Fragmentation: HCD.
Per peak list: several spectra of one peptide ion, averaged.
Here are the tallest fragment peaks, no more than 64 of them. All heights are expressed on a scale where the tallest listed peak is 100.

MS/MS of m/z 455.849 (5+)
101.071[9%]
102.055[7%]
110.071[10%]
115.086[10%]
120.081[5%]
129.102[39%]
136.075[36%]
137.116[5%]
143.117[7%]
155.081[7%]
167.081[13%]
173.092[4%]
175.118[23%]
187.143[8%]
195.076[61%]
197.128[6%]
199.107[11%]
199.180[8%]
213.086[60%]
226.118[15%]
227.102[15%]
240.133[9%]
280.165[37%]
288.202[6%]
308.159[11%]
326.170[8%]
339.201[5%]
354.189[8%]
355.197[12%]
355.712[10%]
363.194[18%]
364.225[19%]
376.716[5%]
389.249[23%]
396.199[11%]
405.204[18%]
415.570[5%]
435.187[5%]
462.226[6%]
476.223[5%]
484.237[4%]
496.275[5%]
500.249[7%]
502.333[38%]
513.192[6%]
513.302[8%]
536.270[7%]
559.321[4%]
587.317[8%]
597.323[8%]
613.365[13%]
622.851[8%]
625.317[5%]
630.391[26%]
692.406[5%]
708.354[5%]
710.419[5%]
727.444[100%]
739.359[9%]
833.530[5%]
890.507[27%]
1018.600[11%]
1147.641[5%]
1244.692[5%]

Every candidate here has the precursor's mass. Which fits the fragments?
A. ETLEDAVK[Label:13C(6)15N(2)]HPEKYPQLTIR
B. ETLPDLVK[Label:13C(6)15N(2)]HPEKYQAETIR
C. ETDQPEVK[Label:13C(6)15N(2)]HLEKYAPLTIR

Choice A, ETLEDAVK[Label:13C(6)15N(2)]HPEKYPQLTIR. Tally of matched b and y ions: 13 for A, 3 for B and 5 for C.

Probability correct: 99%
Peaks accounted for:
101.071 immonium Q
102.055 a1
110.071 immonium H
136.075 immonium Y
175.118 y1
199.107 internal-PE-CO
213.086 b2-H2O
226.118 internal-PQ
227.102 internal-PE
288.202 y2
326.170 b3-H2O
339.201 internal-PQL
355.197 internal-PEK
355.712 y6-NH3^2+
364.225 y6^2+
389.249 y3
415.570 y10^3+
502.333 y4
613.365 y5-NH3
622.851 y10^2+
630.391 y5
710.419 y6-NH3
727.444 y6
890.507 y7
1018.600 y8
1147.641 y9
1244.692 y10